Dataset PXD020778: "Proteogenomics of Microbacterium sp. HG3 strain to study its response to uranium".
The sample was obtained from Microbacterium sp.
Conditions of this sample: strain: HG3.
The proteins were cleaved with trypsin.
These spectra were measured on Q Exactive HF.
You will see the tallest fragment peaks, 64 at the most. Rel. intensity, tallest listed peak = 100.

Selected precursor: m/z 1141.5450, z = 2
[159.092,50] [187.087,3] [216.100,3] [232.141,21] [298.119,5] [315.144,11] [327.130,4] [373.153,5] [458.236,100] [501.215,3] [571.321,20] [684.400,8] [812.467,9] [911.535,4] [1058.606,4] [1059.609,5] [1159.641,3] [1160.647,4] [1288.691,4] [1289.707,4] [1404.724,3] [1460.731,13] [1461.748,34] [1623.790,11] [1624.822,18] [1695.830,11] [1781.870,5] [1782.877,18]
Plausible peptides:
* DAWQSAYGDETFVQLLPEGR (0.99)
Modified residues: none
Error: +4.5 ppm
Explained intensity: 74%
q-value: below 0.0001
Measured neutral mass: 2281.075 Da
Stretches of unproven order: D1-W3, S5-A6, G8-D9, P17-E18, G19-R20
Identified fragments:
[159.092,50](imm. W) [187.087,3](?) [216.100,3](internal QS) [232.141,21](y2) [298.119,5](?) [315.144,11](internal WQ) [327.130,4](?) [373.153,5](b3) [458.236,100](y4) [501.215,3](b4) [571.321,20](y5) [684.400,8](y6) [812.467,9](y7) [911.535,4](y8) [1058.606,4](y9) [1059.609,5](y9 iso1) [1159.641,3](y10) [1160.647,4](y10 iso1) [1288.691,4](y11) [1289.707,4](?) [1404.724,3](?) [1460.731,13](y13) [1461.748,34](?) [1623.790,11](y14) [1624.822,18](?) [1695.830,11](?) [1781.870,5](y16) [1782.877,18](?)